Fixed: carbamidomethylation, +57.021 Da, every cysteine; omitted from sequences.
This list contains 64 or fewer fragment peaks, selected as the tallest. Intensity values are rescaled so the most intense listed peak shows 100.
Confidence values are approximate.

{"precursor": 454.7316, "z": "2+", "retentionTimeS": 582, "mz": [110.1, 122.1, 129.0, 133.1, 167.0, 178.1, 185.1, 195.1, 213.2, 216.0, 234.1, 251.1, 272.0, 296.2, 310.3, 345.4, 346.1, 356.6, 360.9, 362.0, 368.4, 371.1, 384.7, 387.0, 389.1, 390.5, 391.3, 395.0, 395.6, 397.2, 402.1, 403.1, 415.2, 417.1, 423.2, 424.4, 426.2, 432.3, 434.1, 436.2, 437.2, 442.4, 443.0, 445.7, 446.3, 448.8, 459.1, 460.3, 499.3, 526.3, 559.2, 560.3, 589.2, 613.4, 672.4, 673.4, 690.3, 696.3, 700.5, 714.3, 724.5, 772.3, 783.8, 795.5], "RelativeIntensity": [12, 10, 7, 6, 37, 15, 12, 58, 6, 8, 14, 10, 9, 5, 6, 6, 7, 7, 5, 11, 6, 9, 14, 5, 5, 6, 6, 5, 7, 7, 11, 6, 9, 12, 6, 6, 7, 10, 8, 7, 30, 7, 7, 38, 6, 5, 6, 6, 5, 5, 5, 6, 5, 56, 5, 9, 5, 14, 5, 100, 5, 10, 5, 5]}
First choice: GHTNQVSR[+10.0083]
Confidence in the match: confident, 99%
PTMs: a heavy SILAC label on R8
Molecular formula: C29[13C]6H59N11[15N]4O13
Theoretical neutral mass: 907.4499 Da
Share of listed intensity explained: 48%
Bonds covered: 6 of 7
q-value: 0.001
Protein match: WD repeat-containing protein 1 (WDR1, O75083)
Location: 363-370
Measured neutral mass: 907.449 Da
Residues whose order the peaks leave open: G1-H2
Fragment annotation: y1 185.1 | y2 272.0 | y3 371.1 | y4 499.3 | y5 613.4 | y6 714.3 | b2 195.1 | b3 296.2 | b7 724.5 | a2 167.0 | y6-18 or a7 696.3 | p-18^2+ 445.7 | imm H 110.1

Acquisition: In terms of species, the sample is from Homo sapiens. Sample details: strain: HEK293 Flp-In T-REx; material: whole cell lysate; medium: SILAC DMEM high glucose with 10% dialyzed FBS; time: 72 h after siRNA transfection; silac mix: TRABD siRNA versus non-targeting siRNA. Digestion enzyme: trypsin. Which instrument and fragmentation? Orbitrap Ascend and HCD. Low-resolution MS/MS; allow 0.5 m/z on fragment masses.